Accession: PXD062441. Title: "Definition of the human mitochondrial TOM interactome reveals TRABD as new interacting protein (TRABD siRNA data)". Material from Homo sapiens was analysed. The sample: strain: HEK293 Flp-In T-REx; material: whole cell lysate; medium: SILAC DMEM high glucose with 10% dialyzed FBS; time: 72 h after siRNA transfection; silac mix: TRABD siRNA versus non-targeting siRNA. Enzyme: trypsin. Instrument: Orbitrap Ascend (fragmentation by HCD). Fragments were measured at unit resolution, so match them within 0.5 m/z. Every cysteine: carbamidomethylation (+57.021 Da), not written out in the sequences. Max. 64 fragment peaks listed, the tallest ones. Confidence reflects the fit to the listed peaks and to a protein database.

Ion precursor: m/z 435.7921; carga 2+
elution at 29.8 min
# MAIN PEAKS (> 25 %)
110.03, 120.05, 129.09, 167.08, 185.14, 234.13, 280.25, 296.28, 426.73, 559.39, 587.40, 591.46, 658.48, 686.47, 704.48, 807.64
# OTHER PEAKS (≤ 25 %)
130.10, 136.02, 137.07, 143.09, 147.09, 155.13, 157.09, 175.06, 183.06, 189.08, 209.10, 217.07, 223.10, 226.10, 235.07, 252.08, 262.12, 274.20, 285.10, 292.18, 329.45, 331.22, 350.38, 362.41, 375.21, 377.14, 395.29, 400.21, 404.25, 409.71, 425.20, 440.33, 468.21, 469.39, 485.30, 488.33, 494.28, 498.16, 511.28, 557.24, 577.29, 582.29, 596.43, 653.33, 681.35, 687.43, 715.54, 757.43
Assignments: 185.14 (y1) | 494.28 (y4) | 591.46 (y5) | 296.28 (y5(2+)) | 704.48 (y6) | 280.25 (b2) | 377.14 (b3) | 587.40 (b5) | 686.47 (b6) | 167.08 (y1-18) | 262.12 (b2-18) | 426.73 (prec-18(2+))
Assignment: R(+10.01)LPPIVR(+10.01)
Confidence: 95%
Not ruled out: R(+10.01)IPPLVR(+10.01) (prob. 5%)
Leucine and isoleucine cannot be told apart here.
Modifications: a heavy SILAC label on R1 and a heavy SILAC label on R7
Formula: C27[13C]12H71N5[15N]8O8
Error: -2.0 ppm
Matched intensity: 36%
Bond coverage: 5 of 6
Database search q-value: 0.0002
Precursor neutral mass: 869.570 Da